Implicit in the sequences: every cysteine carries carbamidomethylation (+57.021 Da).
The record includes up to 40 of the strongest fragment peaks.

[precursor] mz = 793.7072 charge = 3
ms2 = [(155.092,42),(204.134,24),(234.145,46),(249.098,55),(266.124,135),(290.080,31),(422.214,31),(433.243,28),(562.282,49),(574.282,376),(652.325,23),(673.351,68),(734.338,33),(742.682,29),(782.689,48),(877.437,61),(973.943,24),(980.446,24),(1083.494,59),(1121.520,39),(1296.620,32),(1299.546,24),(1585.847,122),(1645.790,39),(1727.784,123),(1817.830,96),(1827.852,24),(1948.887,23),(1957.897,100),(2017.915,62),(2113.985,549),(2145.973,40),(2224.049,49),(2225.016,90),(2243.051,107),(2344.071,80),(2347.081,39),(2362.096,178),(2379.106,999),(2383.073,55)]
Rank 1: HQGVMVGMGQK[Dimethyl]DSYVGDEAQSK
Confidence: very low
Neutral mass: 2378.100 Da
Ion assignments: 234.145 y(2)+ +SK, 433.243 y(4)+ +AQ, 562.282 y(5)+ +E, 734.338 y(7)+ +GD, 1083.494 y(10)+ +SYV, 1727.784 y(16)+, 1957.897 y(18)+ +MV, 2113.985 y(20)+ +GV, 1121.520 y(21)++ +Q, 266.124 b(2)+ +HQ, 422.214 b(4)+ +GV, 652.325 b(6)+ +MV, 1296.620 b(12)+, 1645.790 b(15)+ +SYV, 1817.830 b(17)+ +GD, 973.943 b(18)++ +E, 2017.915 b(19)+ +A, 2145.973 b(20)+ +Q, 2224.049 y(21)-H2O+, 2225.016 y(21)-NH3+, 249.098 b(2)-NH3+, 2379.106 parent+

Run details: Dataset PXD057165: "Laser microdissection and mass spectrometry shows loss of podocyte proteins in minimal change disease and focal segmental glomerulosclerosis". The biological source of the sample is Homo sapiens. Recorded for this sample: material: kidney glomeruli (laser-microdissected, FFPE biopsy); clinical group: primary focal segmental glomerulosclerosis. The protein sample was treated with trypsin for digestion. Analysis was carried out on Q Exactive.